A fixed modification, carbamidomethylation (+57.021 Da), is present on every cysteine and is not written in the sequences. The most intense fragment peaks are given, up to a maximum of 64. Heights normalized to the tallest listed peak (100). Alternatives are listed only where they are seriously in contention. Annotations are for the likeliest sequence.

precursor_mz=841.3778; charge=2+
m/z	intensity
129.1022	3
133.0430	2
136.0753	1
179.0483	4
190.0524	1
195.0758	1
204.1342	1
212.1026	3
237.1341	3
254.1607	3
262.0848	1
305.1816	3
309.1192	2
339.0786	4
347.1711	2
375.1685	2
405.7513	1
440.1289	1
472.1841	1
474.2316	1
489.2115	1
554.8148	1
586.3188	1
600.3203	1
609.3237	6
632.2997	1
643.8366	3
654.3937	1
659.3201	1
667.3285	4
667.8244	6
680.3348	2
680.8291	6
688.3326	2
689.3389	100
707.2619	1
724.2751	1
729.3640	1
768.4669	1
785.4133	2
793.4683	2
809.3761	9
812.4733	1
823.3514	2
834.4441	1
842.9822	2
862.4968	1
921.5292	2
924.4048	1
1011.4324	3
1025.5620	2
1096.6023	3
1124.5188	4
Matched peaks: imm. C(cam) at 133.0430, y1 at 179.0483, b1 at 190.0524, PR internal at 254.1607, TC internal at 262.0848, y2 at 339.0786, y3 at 440.1289, y10-NH3++ at 632.2997, PRLSTV internal at 654.3937, y11-H2O++ at 680.3348, y11-NH3++ at 680.8291, y11++ at 689.3389, y5-NH3 at 707.2619, y5 at 724.2751, precursor-CH4SO++ at 809.3761, y6 at 823.3514, y7 at 924.4048, y8 at 1011.4324, y9 at 1124.5188
Leading candidate: (+42.01)-M(+15.99)DPRLSTVRQTCC
Posterior probability: 0.99
Mods: acetylation on the N-terminus and oxidation on M1 | Molecular formula: C65H112N22O24S3 | Calculated mass: 1680.7382 Da | Precursor mass error: +1.7 ppm | Explained intensity: 68% | Bond coverage: 10 of 12 | Species: Homo sapiens | Precursor neutral mass: 1680.741 Da | Residues whose order the peaks leave open: P3-R4, R9-Q10

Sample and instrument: This sample is of Homo sapiens origin. Sample details: strain: EBV-transformed B-lymphoblastoid cell line; material: cells; medium: RPMI with 10% fetal calf serum; extract: HLA-DQ bound peptides, anti-DQ affinity purification and acid elution; method: nano-LC C18, Q Exactive data-dependent acquisition, positive mode. Tandem mass spectra were obtained by HCD.